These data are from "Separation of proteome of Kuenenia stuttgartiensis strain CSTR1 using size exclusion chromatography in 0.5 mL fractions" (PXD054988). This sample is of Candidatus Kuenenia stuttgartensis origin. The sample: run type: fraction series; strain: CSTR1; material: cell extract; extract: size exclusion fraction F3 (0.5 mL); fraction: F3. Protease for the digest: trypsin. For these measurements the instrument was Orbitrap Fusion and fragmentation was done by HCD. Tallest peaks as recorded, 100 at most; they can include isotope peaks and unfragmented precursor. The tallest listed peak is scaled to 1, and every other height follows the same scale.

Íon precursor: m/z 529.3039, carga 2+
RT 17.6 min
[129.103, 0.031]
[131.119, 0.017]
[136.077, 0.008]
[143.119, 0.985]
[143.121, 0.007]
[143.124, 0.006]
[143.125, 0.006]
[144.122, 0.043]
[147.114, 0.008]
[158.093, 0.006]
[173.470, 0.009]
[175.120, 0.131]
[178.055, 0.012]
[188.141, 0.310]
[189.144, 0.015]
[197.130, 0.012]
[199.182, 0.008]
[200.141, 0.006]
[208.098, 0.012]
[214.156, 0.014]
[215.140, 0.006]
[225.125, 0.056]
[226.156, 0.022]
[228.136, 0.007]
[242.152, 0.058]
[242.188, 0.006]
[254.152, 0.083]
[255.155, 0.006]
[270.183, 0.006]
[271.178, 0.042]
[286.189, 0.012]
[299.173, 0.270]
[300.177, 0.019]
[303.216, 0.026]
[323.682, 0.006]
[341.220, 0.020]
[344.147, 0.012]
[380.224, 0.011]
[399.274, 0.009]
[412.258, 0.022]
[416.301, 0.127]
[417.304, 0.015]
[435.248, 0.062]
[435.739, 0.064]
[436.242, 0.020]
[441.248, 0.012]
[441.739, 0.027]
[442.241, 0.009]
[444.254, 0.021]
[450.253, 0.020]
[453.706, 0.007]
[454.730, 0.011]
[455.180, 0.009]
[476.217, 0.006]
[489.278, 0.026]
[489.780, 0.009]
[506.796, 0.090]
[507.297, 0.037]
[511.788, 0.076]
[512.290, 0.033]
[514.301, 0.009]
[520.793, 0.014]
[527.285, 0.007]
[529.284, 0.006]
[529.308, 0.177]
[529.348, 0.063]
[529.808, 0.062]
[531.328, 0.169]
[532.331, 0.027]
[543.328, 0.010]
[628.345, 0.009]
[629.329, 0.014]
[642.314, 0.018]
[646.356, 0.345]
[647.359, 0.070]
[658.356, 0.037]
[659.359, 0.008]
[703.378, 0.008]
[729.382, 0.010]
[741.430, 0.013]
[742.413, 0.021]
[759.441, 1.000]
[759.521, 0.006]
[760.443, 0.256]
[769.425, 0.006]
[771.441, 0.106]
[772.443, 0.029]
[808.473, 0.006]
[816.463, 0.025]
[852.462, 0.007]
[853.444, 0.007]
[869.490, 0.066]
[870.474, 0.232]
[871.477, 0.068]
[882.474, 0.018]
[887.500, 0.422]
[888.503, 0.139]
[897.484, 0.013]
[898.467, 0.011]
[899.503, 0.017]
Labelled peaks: 175.12 (y1), 303.22 (y2), 416.30 (y3), 531.33 (y4), 646.36 (y5), 323.68 (y5(2+)), 759.44 (y6), 380.22 (y6(2+)), 887.50 (y7), 444.25 (y7(2+)), 299.17 (b2), 412.26 (b3), 527.29 (b4), 642.31 (b5), 158.09 (y1-NH3), 286.19 (y2-NH3), 399.27 (y3-NH3), 514.30 (y4-NH3), 628.35 (y5-H2O), 629.33 (y5-NH3), 741.43 (y6-H2O), 742.41 (y6-NH3), 869.49 (y7-H2O), 870.47 (y7-NH3), 435.25 (y7-H2O(2+)), 435.74 (y7-NH3(2+)), 143.12 (a1), 271.18 (a2), 520.79 (p-NH3(2+)), 529.31 (p(2+)), 214.16 (QI-CO internal), 242.15 (QI internal), 242.19 (IK internal), 344.15 (IDD internal), 300.18 (b2 iso1), 417.30 (y3 iso1), 436.24 (y7-NH3(2+) iso1), 529.81 (p(2+) iso1), 532.33 (y4 iso1), 647.36 (y5 iso1), 760.44 (y6 iso1), 871.48 (y7-NH3 iso1), 888.50 (y7 iso1)
Peptide candidates:
1. [+57.0215]-LQIDDIKR - 0.85
Chemical formula: C45H80N14O15
Calculated monoisotopic mass: 1056.5928 Da
Bonds covered: 7 of 7
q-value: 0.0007
Source protein: Exonuclease SbcC (KsCSTR_07100, Q1PZM2)
Residues: 157-164